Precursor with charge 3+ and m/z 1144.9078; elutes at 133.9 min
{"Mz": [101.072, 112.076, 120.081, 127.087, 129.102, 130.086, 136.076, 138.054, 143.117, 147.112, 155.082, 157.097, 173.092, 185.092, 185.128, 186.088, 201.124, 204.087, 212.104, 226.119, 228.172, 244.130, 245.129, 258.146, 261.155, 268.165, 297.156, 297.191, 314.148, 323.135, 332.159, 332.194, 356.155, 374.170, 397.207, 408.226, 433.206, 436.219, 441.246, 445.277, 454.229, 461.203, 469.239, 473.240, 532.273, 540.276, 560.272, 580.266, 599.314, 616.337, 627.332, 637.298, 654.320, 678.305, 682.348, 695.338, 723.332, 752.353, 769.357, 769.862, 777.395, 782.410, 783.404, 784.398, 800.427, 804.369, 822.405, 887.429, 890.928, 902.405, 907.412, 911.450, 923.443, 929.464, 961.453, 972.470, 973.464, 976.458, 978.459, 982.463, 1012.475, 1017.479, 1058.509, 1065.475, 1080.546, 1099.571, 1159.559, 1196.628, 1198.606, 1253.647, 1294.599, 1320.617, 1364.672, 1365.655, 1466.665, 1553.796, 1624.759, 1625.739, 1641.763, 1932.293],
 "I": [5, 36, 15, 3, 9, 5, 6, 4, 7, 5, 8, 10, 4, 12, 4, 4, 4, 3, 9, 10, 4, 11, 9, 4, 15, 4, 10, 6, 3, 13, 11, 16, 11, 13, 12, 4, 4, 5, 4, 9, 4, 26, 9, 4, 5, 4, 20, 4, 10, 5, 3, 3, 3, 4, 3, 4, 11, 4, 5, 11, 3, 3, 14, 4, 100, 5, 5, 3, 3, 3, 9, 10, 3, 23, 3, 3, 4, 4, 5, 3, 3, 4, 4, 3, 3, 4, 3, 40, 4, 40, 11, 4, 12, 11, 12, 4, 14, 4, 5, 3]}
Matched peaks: 147.112 [y1] | 261.155 [y2] | 332.194 [y3] | 445.277 [y4] | 616.337 [y6] | 800.427 [y8] | 929.464 [y9] | 1099.571 [y11] | 1196.628 [y12] | 1253.647 [y13] | 627.332 [y13++] | 1553.796 [y16] | 777.395 [y16++] | 185.092 [b2] | 332.159 [b3] | 461.203 [b4] | 560.272 [b5] | 723.332 [b6] | 822.405 [b7] | 890.928 [b16++] | 1365.655 [b26++] | 129.102 [y1-H2O] | 130.086 [y1-NH3] | 244.130 [y2-NH3] | 599.314 [y6-NH3] | 782.410 [y8-H2O] | 783.404 [y8-NH3] | 911.450 [y9-H2O] | 1364.672 [y14-NH3] | 682.348 [y14-H2O++] | 314.148 [b3-H2O] | 982.463 [b18-NH3++] | 1017.479 [b19-H2O++] | 157.097 [a2] | 433.206 [a4] | 532.273 [a5] | 695.338 [a6] | 127.087 [int. GP-CO] | 155.082 [int. GP] | 173.092 [int. TA] | 185.128 [int. IA] | 186.088 [int. QG] | 201.124 [int. VT] | 212.104 [int. GPG] | 228.172 [int. KV] | 245.129 [int. PF] | 258.146 [int. K[Acetyl]S] | 268.165 [int. PGL] | 356.155 [int. PSGN] | 374.170 [int. PFE] | 397.207 [int. PGLE] | 469.239 [int. PSGNI] | 473.240 [int. PFEV] | 540.276 [int. PSGNIA] | 101.072 [Q immonium] | 120.081 [F immonium] | 136.076 [Y immonium] | 143.117 [K(ac) immonium]
Candidates: {"SPFEVYVDK[Acetyl]SQGDASKVTAQGPGLEPSGNIANK": "55%", "SPFEVYVDKSQGDASK[Acetyl]VTAQGPGLEPSGNIANK": "45%"}
These differ only in where the modification sits.
Protein's organism: Homo sapiens
Observed mass: 3431.702 Da

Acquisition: The sample comes from Homo sapiens. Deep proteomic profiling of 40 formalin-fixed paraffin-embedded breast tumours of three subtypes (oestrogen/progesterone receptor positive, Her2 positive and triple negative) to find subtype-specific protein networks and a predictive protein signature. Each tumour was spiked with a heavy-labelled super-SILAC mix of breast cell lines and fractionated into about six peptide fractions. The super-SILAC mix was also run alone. Experimental condition: material: breast tumour tissue (FFPE) spiked with super-SILAC mix. Cleaved with trypsin. Fragmentation method: HCD.